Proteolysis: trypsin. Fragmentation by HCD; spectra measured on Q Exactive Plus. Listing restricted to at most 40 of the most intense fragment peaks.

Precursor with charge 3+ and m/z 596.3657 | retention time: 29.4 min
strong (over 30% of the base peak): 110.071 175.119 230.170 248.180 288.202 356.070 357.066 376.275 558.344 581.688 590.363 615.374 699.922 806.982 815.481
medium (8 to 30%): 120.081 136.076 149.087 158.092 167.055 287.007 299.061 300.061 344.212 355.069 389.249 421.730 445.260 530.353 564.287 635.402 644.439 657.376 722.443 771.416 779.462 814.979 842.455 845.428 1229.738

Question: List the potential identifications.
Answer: [TMT6plex]-NTIPGTVK[TMT6plex]EITR (99%)

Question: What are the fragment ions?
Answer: 158.09 = y1-NH3; 175.12 = y1; 230.17 = intact tag; 344.21 = b1; 389.25 = y3; 445.26 = b2; 530.35 = a3; 558.34 = b3; 590.36 = parent-H2O 3+; 615.37 = y9 2+; 635.40 = b8 2+; 699.92 = b9 2+; 722.44 = y11 2+; 806.98 = b11 2+; 1229.74 = y9
Likely interfering peptide: [TMT6plex]-DALAGNAVTFHGDIR (3+, m/z 595.99): 288.20 = y2; 657.38 = b5; 771.42 = b6; 842.46 = b7; 845.43 = y7